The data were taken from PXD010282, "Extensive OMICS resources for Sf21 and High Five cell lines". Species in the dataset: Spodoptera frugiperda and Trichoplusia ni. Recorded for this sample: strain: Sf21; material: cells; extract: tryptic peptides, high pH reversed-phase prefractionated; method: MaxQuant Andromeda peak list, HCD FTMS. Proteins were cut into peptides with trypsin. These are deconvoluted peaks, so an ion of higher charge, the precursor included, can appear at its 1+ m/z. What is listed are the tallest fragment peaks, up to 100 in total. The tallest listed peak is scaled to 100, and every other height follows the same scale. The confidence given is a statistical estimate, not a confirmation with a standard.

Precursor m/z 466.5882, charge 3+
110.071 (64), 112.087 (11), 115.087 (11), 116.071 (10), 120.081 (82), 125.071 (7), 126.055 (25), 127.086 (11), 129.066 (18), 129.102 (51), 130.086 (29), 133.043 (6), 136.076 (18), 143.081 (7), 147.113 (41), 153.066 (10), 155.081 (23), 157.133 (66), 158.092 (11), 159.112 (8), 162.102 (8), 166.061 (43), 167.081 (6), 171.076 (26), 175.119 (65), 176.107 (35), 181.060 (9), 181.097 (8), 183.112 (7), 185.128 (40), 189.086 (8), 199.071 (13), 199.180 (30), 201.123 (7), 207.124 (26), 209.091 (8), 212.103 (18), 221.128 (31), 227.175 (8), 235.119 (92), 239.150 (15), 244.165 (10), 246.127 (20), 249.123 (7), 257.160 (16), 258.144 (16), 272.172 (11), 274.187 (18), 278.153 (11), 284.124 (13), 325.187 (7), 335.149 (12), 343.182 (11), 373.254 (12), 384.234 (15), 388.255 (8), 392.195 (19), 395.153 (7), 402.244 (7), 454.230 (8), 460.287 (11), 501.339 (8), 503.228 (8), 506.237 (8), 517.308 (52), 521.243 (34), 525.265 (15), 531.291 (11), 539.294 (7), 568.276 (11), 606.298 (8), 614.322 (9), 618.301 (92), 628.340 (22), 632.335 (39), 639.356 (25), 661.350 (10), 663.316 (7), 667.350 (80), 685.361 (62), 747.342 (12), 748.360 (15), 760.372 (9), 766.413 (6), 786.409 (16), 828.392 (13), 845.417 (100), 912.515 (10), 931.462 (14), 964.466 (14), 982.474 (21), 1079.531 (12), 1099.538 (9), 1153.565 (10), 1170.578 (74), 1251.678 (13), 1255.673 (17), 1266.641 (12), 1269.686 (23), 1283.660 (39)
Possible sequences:
#1 GAVRPGEVN[+0.9840]GSVVR 0.99
PTMs: deamidation on N9 | Formula: C58H100N20O20 | Theoretical neutral mass: 1396.7423 Da | Precursor mass error: +0.4 ppm | Intensity explained: 19% | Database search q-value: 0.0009 | Neutral mass: 1396.743 Da | Stretches of unproven order: G1-A2, V3-R4, P5-E7
Matched peaks: 175.119 (y1+); 274.187 (y2+); 373.254 (y3+); 460.287 (y4+); 517.308 (y5+); 632.335 (y6+); 1269.686 (y12+); 129.066 (b2+); 384.234 (b4+); 667.350 (b7+); 766.413 (b8+); 158.092 (y1-NH3+); 257.160 (y2-NH3+); 614.322 (y6-H2O+); 1251.678 (y12-H2O+); 639.356 (a7+); 112.087 (immonium R-NH3)